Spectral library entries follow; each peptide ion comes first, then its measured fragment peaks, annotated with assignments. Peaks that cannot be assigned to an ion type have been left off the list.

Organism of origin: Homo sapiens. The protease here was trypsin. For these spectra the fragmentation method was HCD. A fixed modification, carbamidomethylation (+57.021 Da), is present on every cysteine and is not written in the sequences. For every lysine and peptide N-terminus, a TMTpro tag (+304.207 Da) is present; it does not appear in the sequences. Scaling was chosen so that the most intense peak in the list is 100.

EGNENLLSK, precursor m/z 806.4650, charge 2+
451.318 34 y1
538.350 99 y2
605.319 29 b3
651.434 77 y3
734.365 39 b4
848.405 95 b5
933.489 28 a6
961.491 100 b6
1074.574 48 b7
Confidence: almost certain, 99%